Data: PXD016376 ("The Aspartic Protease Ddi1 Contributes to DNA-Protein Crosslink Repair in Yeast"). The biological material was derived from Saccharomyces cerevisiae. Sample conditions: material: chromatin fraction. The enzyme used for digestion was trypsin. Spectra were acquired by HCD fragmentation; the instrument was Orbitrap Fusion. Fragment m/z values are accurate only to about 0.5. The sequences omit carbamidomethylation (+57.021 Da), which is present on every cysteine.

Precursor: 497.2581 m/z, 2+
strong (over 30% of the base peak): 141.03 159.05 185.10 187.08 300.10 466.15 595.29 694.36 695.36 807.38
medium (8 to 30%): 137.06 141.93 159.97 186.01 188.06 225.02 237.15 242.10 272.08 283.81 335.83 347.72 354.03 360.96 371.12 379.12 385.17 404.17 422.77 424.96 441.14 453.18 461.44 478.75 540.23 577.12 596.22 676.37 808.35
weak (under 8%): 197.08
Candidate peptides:
#1 GELVESHSK[Label:13C(6)15N(2)], 0.99
Molecular formula: C35[13C]6H68N10[15N]2O16; Mass error: -0.2 ppm; Share of listed intensity explained: 66%; Bonds covered: 6 of 8; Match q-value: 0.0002; From protein: Elongation factor 3A (YEF3, P16521); Residues: 843-851; Protein's organism: Saccharomyces cerevisiae; Measured neutral mass: 992.502 Da
Fragment assignments: 137.06 y1-H2O+ | 159.05 a2+ | 187.08 b2+ | 242.10 y2+ | 272.08 a3+ | 300.10 b3+ | 347.72 y6++ | 379.12 y3+ | 404.17 y7++ | 466.15 y4+ | 595.29 y5+ | 596.22 y5+ isotope | 694.36 y6+ | 695.36 y6+ isotope | 807.38 y7+ | 808.35 y7+ isotope